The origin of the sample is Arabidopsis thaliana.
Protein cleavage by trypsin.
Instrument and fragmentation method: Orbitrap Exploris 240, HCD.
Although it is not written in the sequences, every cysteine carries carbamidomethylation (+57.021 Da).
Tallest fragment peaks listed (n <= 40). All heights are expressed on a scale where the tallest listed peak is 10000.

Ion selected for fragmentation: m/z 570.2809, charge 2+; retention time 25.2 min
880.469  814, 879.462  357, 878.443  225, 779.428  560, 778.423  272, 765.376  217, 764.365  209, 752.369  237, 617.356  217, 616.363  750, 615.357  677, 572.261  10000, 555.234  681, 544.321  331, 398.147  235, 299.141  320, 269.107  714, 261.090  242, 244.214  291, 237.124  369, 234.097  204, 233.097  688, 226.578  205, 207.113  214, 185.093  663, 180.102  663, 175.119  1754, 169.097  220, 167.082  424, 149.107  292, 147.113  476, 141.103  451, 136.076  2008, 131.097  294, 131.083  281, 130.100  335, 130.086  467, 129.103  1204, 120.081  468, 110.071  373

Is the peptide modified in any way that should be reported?
No, none.

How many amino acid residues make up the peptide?
Length: 9 residues.

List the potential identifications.
EMTYAQQLR, 0.99

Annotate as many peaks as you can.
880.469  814 n/a, 879.462  357 y7, 878.443  225 n/a, 779.428  560 n/a, 778.423  272 y6, 765.376  217 n/a, 764.365  209 n/a, 752.369  237 n/a, 617.356  217 n/a, 616.363  750 n/a, 615.357  677 y5, 572.261  10000 n/a, 555.234  681 n/a, 544.321  331 y4, 398.147  235 n/a, 299.141  320 n/a, 269.107  714 n/a, 261.090  242 b2, 244.214  291 n/a, 237.124  369 n/a, 234.097  204 n/a, 233.097  688 a2, 226.578  205 n/a, 207.113  214 n/a, 185.093  663 n/a, 180.102  663 n/a, 175.119  1754 y1, 169.097  220 n/a, 167.082  424 n/a, 149.107  292 n/a, 147.113  476 n/a, 141.103  451 n/a, 136.076  2008 Y immonium, 131.097  294 n/a, 131.083  281 n/a, 130.100  335 n/a, 130.086  467 n/a, 129.103  1204 n/a, 120.081  468 n/a, 110.071  373 n/a

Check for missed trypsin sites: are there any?
No, none.

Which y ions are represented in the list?
y1, y4, y5, y6 and y7.

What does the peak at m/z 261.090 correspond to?
m/z 261.090 is identified as b2, representing the first 2 residues (EM), charge 1+.

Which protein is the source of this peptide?
(thale cress) hypothetical protein (AT9943_LOCUS11343, A0A7G2EMF1), residues 503 to 511; the same sequence is also encoded elsewhere (other genes: 3).